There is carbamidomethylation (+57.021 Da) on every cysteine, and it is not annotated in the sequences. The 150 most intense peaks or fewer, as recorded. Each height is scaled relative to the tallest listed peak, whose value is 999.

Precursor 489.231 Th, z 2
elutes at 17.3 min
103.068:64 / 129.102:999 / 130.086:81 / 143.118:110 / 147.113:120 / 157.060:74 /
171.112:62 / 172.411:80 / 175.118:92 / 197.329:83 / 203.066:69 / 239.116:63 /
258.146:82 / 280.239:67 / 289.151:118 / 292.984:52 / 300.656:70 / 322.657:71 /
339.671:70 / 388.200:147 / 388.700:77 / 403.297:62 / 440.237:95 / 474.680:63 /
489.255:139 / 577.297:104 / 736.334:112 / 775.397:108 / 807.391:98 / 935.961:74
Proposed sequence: SDPTHQHR
Certainty: near certain, 98%
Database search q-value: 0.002; Residues whose order the peaks leave open: S1-D2, Q6-H7
Annotated peaks:
* 175.118 = y1
* 203.066 = b2
* 289.151 = y4++
* 339.671 = y5++
* 388.200 = y6++
* 388.700 = y6++ 13C
* 440.237 = y3
* 577.297 = y4
* 775.397 = y6

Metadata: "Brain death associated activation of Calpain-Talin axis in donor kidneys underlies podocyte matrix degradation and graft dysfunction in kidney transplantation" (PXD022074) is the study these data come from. The sample was taken from Homo sapiens. The sample: run type: fraction series; material: kidney cortex biopsy, pooled; fraction: gel slice 08. Proteins were cut into peptides with trypsin. Instrument for these spectra: Q Exactive HF.